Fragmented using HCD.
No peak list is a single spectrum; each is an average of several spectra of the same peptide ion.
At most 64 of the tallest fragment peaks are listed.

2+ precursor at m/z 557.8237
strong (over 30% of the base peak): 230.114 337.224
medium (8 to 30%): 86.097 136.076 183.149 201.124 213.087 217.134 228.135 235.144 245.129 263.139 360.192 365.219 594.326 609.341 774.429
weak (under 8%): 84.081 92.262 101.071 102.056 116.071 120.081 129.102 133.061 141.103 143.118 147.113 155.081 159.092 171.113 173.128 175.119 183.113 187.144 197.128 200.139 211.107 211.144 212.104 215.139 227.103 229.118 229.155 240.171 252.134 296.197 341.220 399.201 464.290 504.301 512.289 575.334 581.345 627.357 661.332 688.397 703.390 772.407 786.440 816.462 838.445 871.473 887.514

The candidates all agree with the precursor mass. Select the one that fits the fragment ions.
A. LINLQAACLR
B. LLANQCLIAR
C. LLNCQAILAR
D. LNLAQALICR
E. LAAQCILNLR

D
Looking at matched b and y ions, we get 4 for A, 3 for B, 3 for C, 8 for D and 1 for E.

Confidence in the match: 0.99
Assignments:
y1: 175.12
y4: 504.30
y5: 575.33
y6: 703.39
y7: 774.43
y8: 887.51
b2: 228.14
b3: 341.22
b2-NH3: 211.11
b6-NH3: 594.33
a2: 200.14
immonium L/I: 86.10
immonium Q: 101.07